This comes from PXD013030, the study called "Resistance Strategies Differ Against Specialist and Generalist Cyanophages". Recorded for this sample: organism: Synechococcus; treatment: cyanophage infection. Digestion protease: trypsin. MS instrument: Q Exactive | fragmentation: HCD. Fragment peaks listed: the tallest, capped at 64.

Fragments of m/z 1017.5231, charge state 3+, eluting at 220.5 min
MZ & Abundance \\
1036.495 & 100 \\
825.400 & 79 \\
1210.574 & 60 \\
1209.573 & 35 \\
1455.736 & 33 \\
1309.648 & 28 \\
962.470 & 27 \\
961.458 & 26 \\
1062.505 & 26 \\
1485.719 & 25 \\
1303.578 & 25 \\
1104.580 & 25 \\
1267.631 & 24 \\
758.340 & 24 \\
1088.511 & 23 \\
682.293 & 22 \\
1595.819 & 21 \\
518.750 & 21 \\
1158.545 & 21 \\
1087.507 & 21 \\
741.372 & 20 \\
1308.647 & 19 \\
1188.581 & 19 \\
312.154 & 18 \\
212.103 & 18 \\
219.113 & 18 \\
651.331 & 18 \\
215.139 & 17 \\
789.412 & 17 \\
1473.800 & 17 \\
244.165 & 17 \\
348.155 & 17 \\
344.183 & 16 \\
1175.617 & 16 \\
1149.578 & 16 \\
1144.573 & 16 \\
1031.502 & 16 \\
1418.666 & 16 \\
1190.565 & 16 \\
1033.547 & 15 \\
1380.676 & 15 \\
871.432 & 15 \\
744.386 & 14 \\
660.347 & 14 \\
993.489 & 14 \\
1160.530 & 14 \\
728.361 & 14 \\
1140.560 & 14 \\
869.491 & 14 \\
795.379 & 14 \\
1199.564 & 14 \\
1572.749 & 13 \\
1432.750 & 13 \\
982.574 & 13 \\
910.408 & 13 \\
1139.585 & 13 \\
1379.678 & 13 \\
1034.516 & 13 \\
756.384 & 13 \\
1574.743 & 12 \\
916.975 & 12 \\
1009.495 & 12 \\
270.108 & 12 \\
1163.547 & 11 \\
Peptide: not identified
Precursor neutral mass: 3049.547 Da